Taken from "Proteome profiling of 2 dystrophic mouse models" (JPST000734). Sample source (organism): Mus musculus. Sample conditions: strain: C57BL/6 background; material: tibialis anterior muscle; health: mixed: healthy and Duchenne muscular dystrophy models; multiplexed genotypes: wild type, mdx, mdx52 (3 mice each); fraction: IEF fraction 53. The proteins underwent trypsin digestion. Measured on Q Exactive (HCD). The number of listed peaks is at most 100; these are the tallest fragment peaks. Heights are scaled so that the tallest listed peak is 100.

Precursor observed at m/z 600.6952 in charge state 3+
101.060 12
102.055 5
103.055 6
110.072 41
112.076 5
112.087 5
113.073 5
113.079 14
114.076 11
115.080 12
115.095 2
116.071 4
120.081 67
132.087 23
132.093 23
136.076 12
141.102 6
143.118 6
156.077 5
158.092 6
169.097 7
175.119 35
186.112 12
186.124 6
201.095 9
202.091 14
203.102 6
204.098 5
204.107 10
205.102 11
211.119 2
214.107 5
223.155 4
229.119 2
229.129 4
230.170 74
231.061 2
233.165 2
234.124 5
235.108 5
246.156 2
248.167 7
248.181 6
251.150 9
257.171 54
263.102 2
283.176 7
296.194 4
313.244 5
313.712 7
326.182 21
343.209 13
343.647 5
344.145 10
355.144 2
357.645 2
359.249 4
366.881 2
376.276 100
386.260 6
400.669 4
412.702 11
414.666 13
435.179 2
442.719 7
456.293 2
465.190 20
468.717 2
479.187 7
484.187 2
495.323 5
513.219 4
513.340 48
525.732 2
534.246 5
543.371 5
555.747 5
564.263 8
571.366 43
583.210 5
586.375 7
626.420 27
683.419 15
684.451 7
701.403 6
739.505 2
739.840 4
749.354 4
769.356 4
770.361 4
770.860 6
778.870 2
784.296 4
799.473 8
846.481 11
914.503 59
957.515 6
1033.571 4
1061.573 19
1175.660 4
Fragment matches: [(110.072, "immonium H"), (120.081, "immonium F"), (223.155, "int LH-CO"), (229.119, "int ID"), (230.170, "cleaved tag"), (231.061, "int DD"), (235.108, "int DF-CO"), (251.150, "int LH"), (257.171, "y2(2+)"), (263.102, "int DF"), (313.712, "y3(2+)"), (344.145, "int IDD"), (359.249, "y1-NH3"), (376.276, "y1"), (495.323, "y2-H2O"), (513.340, "y2"), (543.371, "a2"), (571.366, "b2"), (626.420, "y3"), (684.451, "b3"), (739.505, "y4"), (799.473, "b4"), (914.503, "b5"), (1033.571, "a6"), (1061.573, "b6")]
Potential peptides:
1. (tmt)-LK(succ)IDDFILHK(tmt), very likely
Mods: a TMT 6/10/11-plex tag on the N-terminus, succinylation on K2 and a TMT 6/10/11-plex tag on K10 | Formula: C79[13C]8H140N16[15N]2O22 | Theoretical neutral mass: 1799.0599 Da | Matched intensity: 52% | Bonds covered: 8 of 9 | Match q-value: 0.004 | Observed mass: 1799.064 Da | Order not shown by the fragments: L1-K2